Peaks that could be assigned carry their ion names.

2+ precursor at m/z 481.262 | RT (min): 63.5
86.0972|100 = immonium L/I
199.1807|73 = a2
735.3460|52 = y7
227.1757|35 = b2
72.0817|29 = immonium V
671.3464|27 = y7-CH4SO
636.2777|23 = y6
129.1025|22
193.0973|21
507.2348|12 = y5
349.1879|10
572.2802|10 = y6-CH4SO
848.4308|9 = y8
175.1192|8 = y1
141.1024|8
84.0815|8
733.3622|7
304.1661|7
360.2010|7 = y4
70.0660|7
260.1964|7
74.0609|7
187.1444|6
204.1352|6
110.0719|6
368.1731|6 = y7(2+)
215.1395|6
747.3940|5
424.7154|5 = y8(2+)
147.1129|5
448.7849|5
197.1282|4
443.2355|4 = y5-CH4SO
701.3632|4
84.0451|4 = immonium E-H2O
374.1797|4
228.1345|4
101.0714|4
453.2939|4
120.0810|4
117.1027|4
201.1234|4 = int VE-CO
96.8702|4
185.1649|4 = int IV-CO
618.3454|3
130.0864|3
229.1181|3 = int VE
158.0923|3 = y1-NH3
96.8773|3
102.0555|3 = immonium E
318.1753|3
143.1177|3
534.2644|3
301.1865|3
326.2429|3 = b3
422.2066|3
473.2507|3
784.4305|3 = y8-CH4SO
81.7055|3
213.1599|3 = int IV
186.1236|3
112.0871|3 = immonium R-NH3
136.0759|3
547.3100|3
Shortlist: {"IIVEM[Oxidation]GGAR": 0.99}
Modified residues: oxidation on M5; Explained intensity: 67%; Bond coverage: 6 of 8; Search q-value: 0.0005; Order not shown by the fragments: G6-A8

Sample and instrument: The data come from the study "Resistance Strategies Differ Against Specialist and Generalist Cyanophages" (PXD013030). Sample details: organism: Synechococcus; treatment: cyanophage infection. The enzyme used for digestion was trypsin. Measured on Q Exactive (HCD).